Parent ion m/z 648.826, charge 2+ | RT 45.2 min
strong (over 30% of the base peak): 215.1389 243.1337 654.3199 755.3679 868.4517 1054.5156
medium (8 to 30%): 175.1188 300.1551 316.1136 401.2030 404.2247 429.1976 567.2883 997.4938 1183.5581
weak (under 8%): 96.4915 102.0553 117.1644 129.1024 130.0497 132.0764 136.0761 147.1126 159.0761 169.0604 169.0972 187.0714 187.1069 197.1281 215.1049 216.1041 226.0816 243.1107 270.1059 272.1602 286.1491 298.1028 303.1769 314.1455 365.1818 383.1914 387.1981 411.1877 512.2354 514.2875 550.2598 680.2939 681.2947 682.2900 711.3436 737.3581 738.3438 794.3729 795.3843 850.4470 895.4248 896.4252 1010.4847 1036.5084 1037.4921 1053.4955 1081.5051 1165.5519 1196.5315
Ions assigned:
m/z 102.0553: imm(E)
m/z 136.0761: imm(Y)
m/z 159.0761: int(EG-CO)
m/z 169.0604: int(EG-H2O)
m/z 175.1188: y1
m/z 187.0714: int(EG)
m/z 215.1389: a2
m/z 243.1337: b2
m/z 272.1602: a3
m/z 286.1491: y2-NH3
m/z 298.1028: int(EGE-H2O)
m/z 300.1551: b3
m/z 303.1769: y2
m/z 316.1136: int(EGE)
m/z 387.1981: y3-NH3
m/z 401.2030: a4
m/z 404.2247: y3
m/z 411.1877: b4-H2O
m/z 429.1976: b4
m/z 550.2598: y4-NH3
m/z 567.2883: y4
m/z 654.3199: y5
m/z 737.3581: y6-H2O
m/z 738.3438: y6-NH3
m/z 755.3679: y6
m/z 850.4470: y7-H2O
m/z 868.4517: y7
m/z 997.4938: y8
m/z 1036.5084: y9-H2O
m/z 1037.4921: y9-NH3
m/z 1054.5156: y9
m/z 1165.5519: y10-H2O
m/z 1183.5581: y10
Call: IEGEITSYTQR
Reliability: firm
Other candidates: n/a
Formula: C55H89N15O21; Calculated mass: 1295.6357 Da; Protein match: Lipopolysaccharide-assembly (PBR_1887, D8DUY1); Position in protein: 63-73; Protein's organism: Segatella baroniae; Precursor neutral mass: 1295.637 Da

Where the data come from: The sample comes from Segatella baroniae B14. The sample: strain: B14; material: cells; medium: M2-B. Digested with trypsin. Fragment spectra were generated by HCD and measured on Q Exactive HF.